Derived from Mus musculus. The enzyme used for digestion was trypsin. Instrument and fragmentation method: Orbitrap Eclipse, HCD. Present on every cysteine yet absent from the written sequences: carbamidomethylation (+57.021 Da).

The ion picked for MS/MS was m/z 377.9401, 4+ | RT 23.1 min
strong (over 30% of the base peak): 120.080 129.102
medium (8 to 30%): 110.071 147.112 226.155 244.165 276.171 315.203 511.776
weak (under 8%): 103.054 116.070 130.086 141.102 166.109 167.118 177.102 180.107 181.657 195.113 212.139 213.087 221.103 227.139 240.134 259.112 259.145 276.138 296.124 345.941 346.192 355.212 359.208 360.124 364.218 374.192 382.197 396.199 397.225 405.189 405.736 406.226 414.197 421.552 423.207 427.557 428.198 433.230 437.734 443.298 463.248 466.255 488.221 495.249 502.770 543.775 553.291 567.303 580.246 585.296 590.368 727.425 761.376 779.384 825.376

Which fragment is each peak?
147.112: y1, 244.165: y2, 315.203: y3, 443.298: y4, 590.368: y5, 727.425: y6, 364.218: y6 2+, 437.734: y7 2+, 495.249: y8 2+, 543.775: y9 2+, 276.171: b2, 423.207: b3, 129.102: y1-H2O, 130.086: y1-NH3, 226.155: y2-H2O, 227.139: y2-NH3, 405.736: y7-CH4SO 2+, 463.248: y8-CH4SO 2+, 511.776: y9-CH4SO 2+, 259.145: b2-NH3, 359.208: b3-CH4SO, 213.087: int PD, 276.138: int KM[+15.9949], 360.124: int M[+15.9949]PD, 488.221: int KM[+15.9949]PD, 110.071: H immonium, 120.080: F immonium

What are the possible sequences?
FKM[+15.9949]PDM[+15.9949]HFKAPK
Estimated confidence: 0.99